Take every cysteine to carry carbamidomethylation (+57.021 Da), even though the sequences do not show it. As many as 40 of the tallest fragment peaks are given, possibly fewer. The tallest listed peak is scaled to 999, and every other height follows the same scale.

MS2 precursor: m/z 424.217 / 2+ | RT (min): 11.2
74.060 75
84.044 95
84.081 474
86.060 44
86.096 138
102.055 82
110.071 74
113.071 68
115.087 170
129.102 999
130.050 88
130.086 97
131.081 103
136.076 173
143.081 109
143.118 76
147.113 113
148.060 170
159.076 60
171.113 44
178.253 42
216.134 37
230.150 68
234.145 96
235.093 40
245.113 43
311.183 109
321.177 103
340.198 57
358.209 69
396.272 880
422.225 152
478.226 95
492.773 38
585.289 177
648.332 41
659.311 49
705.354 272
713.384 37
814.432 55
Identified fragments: 148.060 y1, 235.093 y2, 478.226 y4, 648.332 y6, 705.354 y7, 143.081 b2, 130.050 y1-H2O, 115.087 a2, 84.044 imm E-H2O, 86.096 imm L/I, 102.055 imm E
Proposed peptide: AAGGLSRSE [99%]
Elemental formula: C33H58N12O14; Matched intensity: 23%; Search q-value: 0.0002; Species: Homo sapiens; Neutral mass: 846.419 Da; Stretches of unproven order: G4-L5, S6-R7

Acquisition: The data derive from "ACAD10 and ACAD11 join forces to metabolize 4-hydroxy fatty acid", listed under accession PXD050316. Source species: Homo sapiens. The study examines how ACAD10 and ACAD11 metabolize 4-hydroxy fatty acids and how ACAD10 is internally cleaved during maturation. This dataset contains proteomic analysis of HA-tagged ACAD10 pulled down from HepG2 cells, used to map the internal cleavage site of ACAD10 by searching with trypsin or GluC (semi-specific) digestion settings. Sample details: material: cell lysate affinity pull-down; extract: anti-HA pull-down. Digestion enzyme: Glu-C. For these measurements the instrument was Orbitrap Fusion Lumos and fragmentation was done by HCD.